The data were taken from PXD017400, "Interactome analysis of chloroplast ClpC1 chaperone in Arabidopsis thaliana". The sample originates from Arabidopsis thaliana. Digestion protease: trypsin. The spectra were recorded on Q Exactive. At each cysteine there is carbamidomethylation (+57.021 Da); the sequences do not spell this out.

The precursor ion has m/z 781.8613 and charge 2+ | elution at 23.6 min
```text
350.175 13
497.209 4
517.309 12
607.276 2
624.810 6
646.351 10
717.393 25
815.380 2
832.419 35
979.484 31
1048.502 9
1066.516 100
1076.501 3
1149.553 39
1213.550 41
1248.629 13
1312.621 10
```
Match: SYVM[+15.9949]SFDAETLQR
Probability: 0.99
Competing matches: none found
Mods: oxidation on M4 | Chemical formula: C67H103N17O24S | Theoretical neutral mass: 1561.7083 Da | Bonds covered: 8 of 12
Fragment ions: y9 at 1066.52, y10 at 1213.55, y10-CH4SO at 1149.55, y7 at 832.42, y8 at 979.48, y6 at 717.39, b3 at 350.18, y11-CH4SO at 1248.63, y4 at 517.31, y11 at 1312.62, y5 at 646.35, y9-H2O at 1048.50, b4 at 497.21, y10^2+ at 607.28